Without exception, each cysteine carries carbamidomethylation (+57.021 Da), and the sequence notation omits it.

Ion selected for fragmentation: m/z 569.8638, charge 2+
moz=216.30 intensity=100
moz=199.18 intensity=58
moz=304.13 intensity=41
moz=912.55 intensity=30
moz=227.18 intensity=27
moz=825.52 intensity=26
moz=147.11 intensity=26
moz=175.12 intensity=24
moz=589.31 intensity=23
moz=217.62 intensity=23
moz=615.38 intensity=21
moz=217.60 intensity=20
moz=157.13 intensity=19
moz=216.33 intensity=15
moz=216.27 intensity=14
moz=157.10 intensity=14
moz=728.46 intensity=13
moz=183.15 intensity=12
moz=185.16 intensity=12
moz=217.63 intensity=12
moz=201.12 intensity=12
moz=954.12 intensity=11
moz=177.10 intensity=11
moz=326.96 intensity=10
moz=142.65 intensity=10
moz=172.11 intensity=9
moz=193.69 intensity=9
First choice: LLSPLVQQLK (confidence 99%)
Backbone bonds with an ion: 5 of 9
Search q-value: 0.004
Protein: non-specific serine/threonine protein kinase (WNK2, E1BNH0)
Location: 1909-1918
Observed mass: 1137.713 Da
Residues whose order the peaks leave open: V6-L9
Assignments: 147.11 (y1), 615.38 (y5), 728.46 (y6), 825.52 (y7), 912.55 (y8), 227.18 (b2), 199.18 (a2)

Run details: The sample comes from Bos taurus. Conditions of this sample: material: anterior pituitary; treatment: high plane of nutrition; time: 21 weeks of age. The digestion used trypsin. Spectra were recorded on Q Exactive HF using HCD fragmentation.